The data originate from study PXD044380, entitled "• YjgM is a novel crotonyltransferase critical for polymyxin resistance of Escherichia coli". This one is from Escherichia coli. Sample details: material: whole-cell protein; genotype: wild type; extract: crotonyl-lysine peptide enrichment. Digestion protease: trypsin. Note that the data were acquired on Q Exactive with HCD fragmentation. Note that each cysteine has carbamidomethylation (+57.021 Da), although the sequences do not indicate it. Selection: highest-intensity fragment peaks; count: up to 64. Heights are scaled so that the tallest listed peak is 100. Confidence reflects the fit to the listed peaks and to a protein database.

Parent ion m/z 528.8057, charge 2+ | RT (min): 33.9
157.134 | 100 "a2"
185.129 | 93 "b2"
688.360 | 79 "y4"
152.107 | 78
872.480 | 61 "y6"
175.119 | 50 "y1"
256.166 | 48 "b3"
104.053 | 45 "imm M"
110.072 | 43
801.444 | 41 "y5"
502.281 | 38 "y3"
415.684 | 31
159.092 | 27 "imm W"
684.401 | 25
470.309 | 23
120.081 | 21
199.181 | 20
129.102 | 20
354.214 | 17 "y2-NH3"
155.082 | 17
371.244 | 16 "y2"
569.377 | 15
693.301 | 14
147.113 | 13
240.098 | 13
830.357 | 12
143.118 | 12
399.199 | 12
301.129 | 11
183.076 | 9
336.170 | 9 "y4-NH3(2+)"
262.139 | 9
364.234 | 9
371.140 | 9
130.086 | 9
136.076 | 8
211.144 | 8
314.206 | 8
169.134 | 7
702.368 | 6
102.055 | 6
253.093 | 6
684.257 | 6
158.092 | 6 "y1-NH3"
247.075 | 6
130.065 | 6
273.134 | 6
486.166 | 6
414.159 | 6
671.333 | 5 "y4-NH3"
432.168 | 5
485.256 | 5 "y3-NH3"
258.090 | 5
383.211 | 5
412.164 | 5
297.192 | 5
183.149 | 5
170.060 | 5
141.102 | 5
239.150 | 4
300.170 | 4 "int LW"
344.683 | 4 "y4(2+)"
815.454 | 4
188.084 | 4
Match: ALALWMK[Crotonyl]R
Confidence in the match: 0.99
Mods: crotonylation on K7 | Precursor mass error: +1.7 ppm | Explained intensity: 54% | Protein match: Uncharacterized Nudix hydrolase YfcD (yfcD, P65558) | Location: 160-167 | Observed mass: 1055.597 Da | Residues whose order the peaks leave open: A1-L2